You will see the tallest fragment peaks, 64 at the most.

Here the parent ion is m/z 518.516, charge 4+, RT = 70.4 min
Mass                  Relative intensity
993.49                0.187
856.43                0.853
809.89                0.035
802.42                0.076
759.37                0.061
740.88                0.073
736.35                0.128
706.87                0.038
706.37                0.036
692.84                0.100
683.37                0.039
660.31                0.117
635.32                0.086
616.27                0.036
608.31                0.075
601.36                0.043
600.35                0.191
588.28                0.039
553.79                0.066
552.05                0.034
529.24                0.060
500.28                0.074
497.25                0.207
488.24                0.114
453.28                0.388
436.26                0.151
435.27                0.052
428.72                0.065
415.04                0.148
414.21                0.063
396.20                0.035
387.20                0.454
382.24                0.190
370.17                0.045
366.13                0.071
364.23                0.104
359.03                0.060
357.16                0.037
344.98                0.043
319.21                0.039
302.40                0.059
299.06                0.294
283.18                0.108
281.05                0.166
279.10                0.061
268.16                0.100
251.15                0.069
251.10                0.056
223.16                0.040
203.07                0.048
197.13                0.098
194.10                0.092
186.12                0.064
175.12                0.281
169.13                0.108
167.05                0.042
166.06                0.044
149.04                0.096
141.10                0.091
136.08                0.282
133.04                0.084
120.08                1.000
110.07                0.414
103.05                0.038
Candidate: K(cam)PVAFSDYIHPVC(cam)LPDR, probability 0.65 / (cam)-KPVAFSDYIHPVC(cam)LPDR, probability 0.25
Organism: Homo sapiens; Measured neutral mass: 2070.035 Da
Assigned peaks for the first candidate: y1 at 175.12, y3 at 387.20, y3(2+) at 194.10, y4 at 500.28, y5 at 660.31, y6 at 759.37, y7 at 856.43, y7(2+) at 428.72, y8 at 993.49, y8(2+) at 497.25, y9(2+) at 553.79, y10(2+) at 635.32, y11(2+) at 692.84, y12(2+) at 736.35, y13(2+) at 809.89, b2 at 283.18, b3 at 382.24, b4 at 453.28, b5 at 600.35, b10(2+) at 608.31, b12(2+) at 706.37, y3-NH3 at 370.17, y8-H2O(2+) at 488.24, b3-H2O at 364.23, b4-H2O at 435.27, b4-NH3 at 436.26, internal-PV-CO at 169.13, internal-PV at 197.13, internal-SD at 203.07, internal-IH-CO at 223.16, internal-DY-CO at 251.10, internal-IH at 251.15, internal-PVA at 268.16, internal-DY at 279.10, internal-PVC(cam) at 357.16, internal-SDY at 366.13, internal-YIH at 414.21, internal-DYIH at 529.24, H immonium at 110.07, F immonium at 120.08, C(cam) immonium at 133.04, Y immonium at 136.08, b12(2+) 13C at 706.87

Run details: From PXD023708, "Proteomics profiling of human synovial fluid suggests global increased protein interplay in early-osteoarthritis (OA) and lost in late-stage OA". The biological material was derived from Homo sapiens. Recorded for this sample: material: synovial fluid; clinical group: knee osteoarthritis. The enzyme used for digestion was trypsin. These are HCD spectra acquired on Q Exactive HF-X.